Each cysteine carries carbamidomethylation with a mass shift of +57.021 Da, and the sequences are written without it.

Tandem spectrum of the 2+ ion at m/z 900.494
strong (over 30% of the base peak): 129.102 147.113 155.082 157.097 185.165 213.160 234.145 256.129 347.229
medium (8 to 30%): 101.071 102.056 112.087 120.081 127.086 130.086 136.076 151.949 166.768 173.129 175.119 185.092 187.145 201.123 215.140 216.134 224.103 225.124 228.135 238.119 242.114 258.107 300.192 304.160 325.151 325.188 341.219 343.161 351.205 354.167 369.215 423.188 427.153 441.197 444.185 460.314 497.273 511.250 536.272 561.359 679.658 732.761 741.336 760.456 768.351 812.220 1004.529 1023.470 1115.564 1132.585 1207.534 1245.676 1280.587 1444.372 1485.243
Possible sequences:
1. VLSPGTLQEDQATLLSK (99%)
Molecular formula: C78H134N20O28
Calculated mass: 1798.9676 Da
Precursor neutral mass: 1798.973 Da
Residues whose order the peaks leave open: V1-L2, P4-T6, E9-D10, Q11-A12
Peaks accounted for: 101.071 = imm Q, 102.056 = imm E, 127.086 = PG-CO internal, 129.102 = y1-H2O+, 130.086 = y1-NH3+, 147.113 = y1+, 155.082 = PG internal, 157.097 = SP-CO internal, 173.129 = LS-CO internal, 185.092 = SP internal, 185.165 = a2+, 187.145 = TL-CO internal, 201.123 = LS internal, 213.160 = b2+, 215.140 = TL internal, 216.134 = y2-H2O+, 224.103 = SPG-H2O internal, 234.145 = y2+, 238.119 = PGT-H2O internal, 242.114 = SPG internal, 256.129 = PGT internal, 258.107 = QE internal, 300.192 = b3+, 343.161 = SPGT internal, 347.229 = y3+, 369.215 = PGTL internal, 460.314 = y4+, 497.273 = PGTLQ internal, 561.359 = y5+, 760.456 = y7+, 1004.529 = y9+, 1115.564 = y10-NH3+, 1132.585 = y10+, 1245.676 = y11+

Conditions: This one is from Homo sapiens. Fragmentation was done with HCD.